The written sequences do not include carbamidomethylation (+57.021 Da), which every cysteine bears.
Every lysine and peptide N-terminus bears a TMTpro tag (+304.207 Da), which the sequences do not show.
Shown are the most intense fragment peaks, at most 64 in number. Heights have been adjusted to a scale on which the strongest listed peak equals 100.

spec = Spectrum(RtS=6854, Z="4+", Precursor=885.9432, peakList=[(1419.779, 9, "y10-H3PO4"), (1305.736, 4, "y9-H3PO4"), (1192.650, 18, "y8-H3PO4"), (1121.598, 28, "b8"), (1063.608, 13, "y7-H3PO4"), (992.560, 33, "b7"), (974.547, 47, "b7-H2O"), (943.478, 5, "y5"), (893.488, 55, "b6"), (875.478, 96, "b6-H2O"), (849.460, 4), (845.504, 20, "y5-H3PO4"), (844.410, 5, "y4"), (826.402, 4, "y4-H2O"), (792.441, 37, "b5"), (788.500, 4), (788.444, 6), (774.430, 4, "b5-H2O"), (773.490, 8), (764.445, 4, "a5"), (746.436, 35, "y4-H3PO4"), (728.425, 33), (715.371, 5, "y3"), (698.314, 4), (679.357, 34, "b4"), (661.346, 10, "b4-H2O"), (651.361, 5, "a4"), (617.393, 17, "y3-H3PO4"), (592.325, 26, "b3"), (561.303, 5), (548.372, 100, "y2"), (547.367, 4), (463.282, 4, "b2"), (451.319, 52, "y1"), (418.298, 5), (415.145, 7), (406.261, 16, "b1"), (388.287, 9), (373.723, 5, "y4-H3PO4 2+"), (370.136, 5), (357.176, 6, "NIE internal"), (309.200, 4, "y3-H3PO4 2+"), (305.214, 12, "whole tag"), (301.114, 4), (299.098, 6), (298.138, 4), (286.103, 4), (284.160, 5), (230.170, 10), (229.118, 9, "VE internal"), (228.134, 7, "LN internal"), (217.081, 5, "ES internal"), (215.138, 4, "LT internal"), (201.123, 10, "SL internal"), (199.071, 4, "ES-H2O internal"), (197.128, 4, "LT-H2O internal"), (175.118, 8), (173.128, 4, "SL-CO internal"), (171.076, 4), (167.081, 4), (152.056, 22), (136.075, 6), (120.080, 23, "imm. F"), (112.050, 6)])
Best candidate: TGESLTVESTDLNDSAVNIEAFVES(ph)PK
Est. probability: 0.99
Modifications: phosphorylation on S25
Elemental formula: C137[13C]14H245N32[15N]4O58P
Calculated mass: 3539.7417 Da
Error: +0.6 ppm
Explained intensity: 82%
Bonds covered: 13 of 26
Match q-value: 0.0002
Protein match: MKIAA3013 protein (Scaf11, Q6ZPE9)
Location: 612-638
Measured neutral mass: 3539.744 Da
Residues whose order the peaks leave open: S9-F22

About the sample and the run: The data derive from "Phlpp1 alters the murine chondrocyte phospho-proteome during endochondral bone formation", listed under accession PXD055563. The sample comes from Mus musculus. Recorded for this sample: material: chondrocytes; extract: phosphopeptide enriched (Fe-NTA); fraction: 01. The protease used was trypsin. Spectra from Orbitrap Fusion Lumos.